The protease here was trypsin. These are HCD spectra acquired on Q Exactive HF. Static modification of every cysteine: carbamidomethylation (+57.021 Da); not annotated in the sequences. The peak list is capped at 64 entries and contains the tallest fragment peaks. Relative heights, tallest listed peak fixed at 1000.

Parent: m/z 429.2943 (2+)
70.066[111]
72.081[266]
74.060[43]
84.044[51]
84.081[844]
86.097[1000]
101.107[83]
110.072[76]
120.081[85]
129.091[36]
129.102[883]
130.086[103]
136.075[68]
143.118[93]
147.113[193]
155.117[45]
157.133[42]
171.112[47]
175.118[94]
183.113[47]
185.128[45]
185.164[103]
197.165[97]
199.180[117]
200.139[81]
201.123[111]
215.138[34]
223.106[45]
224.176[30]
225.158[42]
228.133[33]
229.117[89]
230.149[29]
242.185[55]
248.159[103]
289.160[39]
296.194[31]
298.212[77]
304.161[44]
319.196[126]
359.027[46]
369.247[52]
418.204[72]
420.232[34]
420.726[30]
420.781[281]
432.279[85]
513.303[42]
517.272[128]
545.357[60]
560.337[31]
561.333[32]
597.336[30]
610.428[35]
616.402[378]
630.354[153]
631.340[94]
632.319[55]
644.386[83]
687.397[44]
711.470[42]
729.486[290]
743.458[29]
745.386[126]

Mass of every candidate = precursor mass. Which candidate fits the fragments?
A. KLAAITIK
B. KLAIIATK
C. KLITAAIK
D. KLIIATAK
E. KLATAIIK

B

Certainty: firm
Peak labels: 74.06 imm(T), 84.08 imm(K-NH3), 86.10 imm(L/I), 101.11 a1, 129.10 y1-H2O, 130.09 y1-NH3, 147.11 y1, 224.18 b2-H2O, 225.16 b2-NH3, 230.15 y2-H2O, 242.19 b2, 248.16 y2, 296.19 b3-NH3, 298.21 LAI internal, 319.20 y3, 369.25 AIIA internal, 420.78 prec-NH3++, 432.28 y4, 545.36 y5, 610.43 b6, 616.40 y6, 711.47 b7, 729.49 y7